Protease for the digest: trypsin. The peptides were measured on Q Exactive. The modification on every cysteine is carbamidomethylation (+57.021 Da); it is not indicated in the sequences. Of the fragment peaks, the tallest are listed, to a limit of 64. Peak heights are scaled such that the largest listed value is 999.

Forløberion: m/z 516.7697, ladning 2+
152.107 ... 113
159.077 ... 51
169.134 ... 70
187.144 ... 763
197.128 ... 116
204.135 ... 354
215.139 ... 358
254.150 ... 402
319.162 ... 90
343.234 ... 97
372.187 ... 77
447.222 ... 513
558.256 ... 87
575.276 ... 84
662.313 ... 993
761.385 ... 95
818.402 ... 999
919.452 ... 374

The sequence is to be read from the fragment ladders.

The precursor's neutral mass is 1031.525 Da, given m/z 516.7697 and charge 2+.

Here is the y series, read from the C-terminus and starting from water plus a proton (19.018):
y2 204.135: +185.117 = a gap that fits G + K (order open)
y3 319.162: +115.027 = D
y ion 447.222: +128.060 = a gap that fits Q, or A + G (order open)
y ion 575.276: +128.054 = Q
y ion 662.313: +87.037 = S
y ion 761.385: +99.072 = V
y ion 818.402: +57.017 = G
y ion 919.452: +101.050 = T
MH+ minus the last y ion: 113.08 = L/I

So far the sequence reads LTGVSQ(128.060 Da)D(185.117 Da), with masses in place of the unread parts. L = Leu or Ile.

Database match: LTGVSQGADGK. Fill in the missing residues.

128.060 Da is GA, whose residues add up to 128.059.
185.117 Da is GK, whose residues add up to 185.116.
Peptide mass: 1031.525 Da (calculated).

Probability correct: 99%
Peaks accounted for:
ion	m/z
y2	204.135
y3	319.162
y5	447.222
y6	575.276
y7	662.313
y8	761.385
y9	818.402
y10	919.452
b2	215.139
y4-H2O	372.187
y6-NH3	558.256
b2-H2O	197.128
b3-H2O	254.150
a2	187.144
int(TG)	159.077